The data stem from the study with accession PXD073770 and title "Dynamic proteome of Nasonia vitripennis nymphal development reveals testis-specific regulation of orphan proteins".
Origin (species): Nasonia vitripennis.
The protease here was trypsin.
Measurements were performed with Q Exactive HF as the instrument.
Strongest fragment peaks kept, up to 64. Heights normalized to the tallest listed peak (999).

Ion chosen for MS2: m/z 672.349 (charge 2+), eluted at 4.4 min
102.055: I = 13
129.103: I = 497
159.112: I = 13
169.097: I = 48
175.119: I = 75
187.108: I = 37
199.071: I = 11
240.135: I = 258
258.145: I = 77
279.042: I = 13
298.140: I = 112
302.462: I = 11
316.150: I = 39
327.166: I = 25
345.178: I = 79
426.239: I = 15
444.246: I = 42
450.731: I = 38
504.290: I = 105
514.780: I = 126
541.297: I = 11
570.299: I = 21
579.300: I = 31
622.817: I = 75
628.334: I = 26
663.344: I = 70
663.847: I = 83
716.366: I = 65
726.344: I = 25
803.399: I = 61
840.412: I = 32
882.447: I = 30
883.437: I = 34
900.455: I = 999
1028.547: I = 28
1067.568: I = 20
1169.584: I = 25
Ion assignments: 900.455 y8; 240.135 internal EK-H2O; 514.780 y9²⁺; 298.140 b3-H2O; 504.290 y4; 663.847 parent-H2O²⁺ isotope; 345.178 internal SEK; 258.145 internal EK; 175.119 y1; 622.817 y11²⁺; 663.344 parent-H2O²⁺; 716.366 y6; 803.399 y7; 169.097 b2-H2O; 444.246 b4; 316.150 b3; 450.731 y8²⁺; 187.108 b2; 883.437 y8-NH3; 840.412 b8; 579.300 y10²⁺; 882.447 y8-H2O; 1028.547 y9; 628.334 b6; 1169.584 b11; 327.166 internal SEK-H2O; 570.299 y10-H2O²⁺; 426.239 b4-H2O; 102.055 Imm-E; 159.112 a2; 541.297 b5
Ranking:
1) VSEKPSPDSNKR (0.99)
Modifications: none | Formula: C55H94N18O21 | Calculated monoisotopic mass: 1342.6841 Da | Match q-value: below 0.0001 | Precursor neutral mass: 1342.683 Da | Order not fixed by the main ion series: P7-D8, S9-K11